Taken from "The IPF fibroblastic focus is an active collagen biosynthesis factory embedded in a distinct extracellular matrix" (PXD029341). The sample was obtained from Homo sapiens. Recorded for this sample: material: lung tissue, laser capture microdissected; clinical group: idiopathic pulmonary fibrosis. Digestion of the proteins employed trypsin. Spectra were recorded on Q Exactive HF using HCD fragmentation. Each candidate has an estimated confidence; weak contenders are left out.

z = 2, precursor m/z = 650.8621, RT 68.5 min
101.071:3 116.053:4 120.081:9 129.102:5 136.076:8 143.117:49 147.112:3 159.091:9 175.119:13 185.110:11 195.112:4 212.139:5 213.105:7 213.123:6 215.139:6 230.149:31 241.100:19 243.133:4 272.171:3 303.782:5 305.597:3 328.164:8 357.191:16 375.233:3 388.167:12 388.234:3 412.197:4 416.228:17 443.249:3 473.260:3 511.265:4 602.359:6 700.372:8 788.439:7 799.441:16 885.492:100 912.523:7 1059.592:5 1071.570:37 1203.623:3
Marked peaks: 101.071 [immonium Q], 159.091 [immonium W], 175.119 [y1], 212.139 [b2-H2O], 213.123 [b2-NH3], 230.149 [b2], 375.233 [y3], 388.234 [a3], 412.197 [int. PWQ], 416.228 [b3], 443.249 [y7++], 511.265 [int. PWQV], 602.359 [y5], 788.439 [y6], 885.492 [y7], 1071.570 [y8]
Peptide: SK(me)WPWQVSLR
Assignment confidence: 0.90
Not ruled out: none close
Modified residues: methylation on K2; Elemental formula: C62H93N17O14; Share of listed intensity explained: 54%; Cleavages seen: 6 of 9; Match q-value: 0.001; Residues the ladder does not order: S1-K2, Q6-V7, S8-L9